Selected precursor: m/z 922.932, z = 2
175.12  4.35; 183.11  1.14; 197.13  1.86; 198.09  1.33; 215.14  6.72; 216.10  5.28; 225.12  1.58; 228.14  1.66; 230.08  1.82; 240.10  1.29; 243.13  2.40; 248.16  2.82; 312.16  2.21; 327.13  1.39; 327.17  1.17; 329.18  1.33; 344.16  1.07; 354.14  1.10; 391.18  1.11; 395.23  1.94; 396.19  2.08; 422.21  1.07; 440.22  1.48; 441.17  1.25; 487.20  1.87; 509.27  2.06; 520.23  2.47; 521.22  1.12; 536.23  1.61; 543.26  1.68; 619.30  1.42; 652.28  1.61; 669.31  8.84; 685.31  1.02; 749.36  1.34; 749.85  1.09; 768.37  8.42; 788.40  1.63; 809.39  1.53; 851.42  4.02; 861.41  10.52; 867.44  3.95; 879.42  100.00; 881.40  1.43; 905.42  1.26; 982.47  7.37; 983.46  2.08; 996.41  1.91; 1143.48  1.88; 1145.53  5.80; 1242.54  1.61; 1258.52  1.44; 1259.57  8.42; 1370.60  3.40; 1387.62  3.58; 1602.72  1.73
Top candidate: ELSQQNYDVVC(+57.02)NFTK
Estimated confidence: 0.99
Explained intensity: 33% | Measured neutral mass: 1843.849 Da | Stretches of unproven order: E1-L2, S3-Q4, T14-K15
Identified fragments: 215.14 = a2; 225.12 = b2-H2O; 243.13 = b2; 248.16 = y2; 312.16 = b3-H2O; 329.18 = internal-LSQ; 344.16 = internal-SQQ; 395.23 = y3; 440.22 = b4-H2O; 509.27 = y4; 521.22 = internal-VC(+57.02)NF; 652.28 = y5-NH3; 669.31 = y5; 685.31 = y11-H2O^2; 749.36 = y12-H2O^2; 749.85 = y12-NH3^2; 768.37 = y6; 867.44 = y7; 982.47 = y8; 1145.53 = y9; 1242.54 = y10-NH3; 1259.57 = y10; 1370.60 = y11-NH3; 1387.62 = y11; 1602.72 = y13

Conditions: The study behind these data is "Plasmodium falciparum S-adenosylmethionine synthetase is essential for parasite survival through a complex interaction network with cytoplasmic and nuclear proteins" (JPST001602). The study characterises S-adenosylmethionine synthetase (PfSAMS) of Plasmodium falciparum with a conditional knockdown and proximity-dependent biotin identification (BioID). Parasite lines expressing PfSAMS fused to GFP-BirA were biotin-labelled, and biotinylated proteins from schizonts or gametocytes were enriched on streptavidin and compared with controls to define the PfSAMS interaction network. The sample: organism: Plasmodium falciparum; strain: NF54; extract: streptavidin pull-down of biotinylated proteins; method: nanoLC-MS/MS Orbitrap Exploris 480 DDA positive mode. Peptides were generated by digestion with trypsin. Precursors were fragmented using HCD.